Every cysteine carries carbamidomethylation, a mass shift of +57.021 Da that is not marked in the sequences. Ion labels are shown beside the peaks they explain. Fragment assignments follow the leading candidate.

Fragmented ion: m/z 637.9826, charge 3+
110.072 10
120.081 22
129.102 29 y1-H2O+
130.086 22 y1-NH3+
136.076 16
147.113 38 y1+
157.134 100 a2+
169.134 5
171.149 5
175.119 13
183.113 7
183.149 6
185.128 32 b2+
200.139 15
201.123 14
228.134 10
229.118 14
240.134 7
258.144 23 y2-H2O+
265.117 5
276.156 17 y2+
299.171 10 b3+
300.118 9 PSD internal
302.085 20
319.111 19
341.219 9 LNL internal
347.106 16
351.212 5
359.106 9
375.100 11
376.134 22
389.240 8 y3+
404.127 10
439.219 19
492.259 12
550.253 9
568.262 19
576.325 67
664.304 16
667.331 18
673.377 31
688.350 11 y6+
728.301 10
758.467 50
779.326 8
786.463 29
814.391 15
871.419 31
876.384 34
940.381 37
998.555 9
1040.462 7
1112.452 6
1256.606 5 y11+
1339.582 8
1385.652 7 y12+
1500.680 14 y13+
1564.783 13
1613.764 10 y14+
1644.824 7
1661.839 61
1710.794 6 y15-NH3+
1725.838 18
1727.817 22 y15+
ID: ALNLDEDRAPEPSDLEK
Match probability: 0.99
Runners-up: none in contention
Mods: none; Precursor mass error: +2.0 ppm; Explained intensity: 32%; Bond coverage: 9 of 16; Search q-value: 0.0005; Neutral mass: 1910.926 Da; Peptide ends: one end was not made by the enzyme; Stretches of unproven order: A1-L2, D7-E11, P12-D14

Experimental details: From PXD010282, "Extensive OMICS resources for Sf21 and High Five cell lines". The study covers Spodoptera frugiperda and Trichoplusia ni. The digesting enzyme was trypsin. The software merged each recognised isotope cluster into one peak at charge 1.